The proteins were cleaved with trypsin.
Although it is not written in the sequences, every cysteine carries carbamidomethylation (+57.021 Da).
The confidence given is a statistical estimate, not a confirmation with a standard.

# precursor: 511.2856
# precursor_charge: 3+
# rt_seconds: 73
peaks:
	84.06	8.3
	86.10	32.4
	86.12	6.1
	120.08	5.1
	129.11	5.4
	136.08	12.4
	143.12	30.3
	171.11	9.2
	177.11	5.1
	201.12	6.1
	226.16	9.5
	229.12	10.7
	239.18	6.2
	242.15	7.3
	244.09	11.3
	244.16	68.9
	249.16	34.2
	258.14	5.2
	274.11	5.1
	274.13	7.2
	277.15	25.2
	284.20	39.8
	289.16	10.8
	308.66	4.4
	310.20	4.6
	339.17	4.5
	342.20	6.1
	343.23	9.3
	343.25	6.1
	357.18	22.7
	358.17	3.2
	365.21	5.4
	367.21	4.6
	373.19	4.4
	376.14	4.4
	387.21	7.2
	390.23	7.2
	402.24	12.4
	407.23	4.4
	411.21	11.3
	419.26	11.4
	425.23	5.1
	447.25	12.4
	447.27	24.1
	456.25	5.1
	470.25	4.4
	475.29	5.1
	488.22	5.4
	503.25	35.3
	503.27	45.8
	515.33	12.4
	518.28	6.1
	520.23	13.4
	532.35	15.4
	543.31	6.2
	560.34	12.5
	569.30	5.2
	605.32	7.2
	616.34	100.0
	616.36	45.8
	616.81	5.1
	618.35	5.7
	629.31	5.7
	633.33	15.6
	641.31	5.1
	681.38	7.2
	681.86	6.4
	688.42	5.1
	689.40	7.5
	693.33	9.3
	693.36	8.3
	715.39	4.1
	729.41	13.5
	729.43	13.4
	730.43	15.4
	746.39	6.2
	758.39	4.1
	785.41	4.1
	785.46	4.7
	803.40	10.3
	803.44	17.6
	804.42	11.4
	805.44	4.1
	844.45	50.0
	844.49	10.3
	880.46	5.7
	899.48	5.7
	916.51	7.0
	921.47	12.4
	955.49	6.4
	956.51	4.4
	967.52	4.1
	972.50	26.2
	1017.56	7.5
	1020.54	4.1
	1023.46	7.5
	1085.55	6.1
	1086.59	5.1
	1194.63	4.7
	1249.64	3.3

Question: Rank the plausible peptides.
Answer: GLLYLQDILCVPK
Estimated confidence: high, 99%

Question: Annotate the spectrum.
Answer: 244.16 = y(2), 844.45 = y(7), 503.27 = y(4), 616.36 = y(5), 284.20 = b(3), 143.12 = a(2), 447.27 = b(4), 357.18 = internal-LQD, 803.44 = b(7), 532.35 = a(5), 729.41 = y(12)-NH3^2+, 729.43 = y(6), 560.34 = b(5), 136.08 = imm(Y), 343.23 = y(3), 171.11 = b(2), 681.38 = y(11)^2+, 387.21 = internal-ILC, 916.51 = b(8), 955.49 = y(8)-NH3, 543.31 = y(9)^2+, 342.20 = internal-DIL, 899.48 = b(8)-NH3, 365.21 = y(6)^2+, 470.25 = internal-LCVP, 785.41 = b(7)-H2O

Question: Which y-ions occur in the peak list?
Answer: y2, y3, y4, y5, y6, y7, y9 and y11.

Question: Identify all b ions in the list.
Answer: b2, b3, b4, b5, b7 and b8.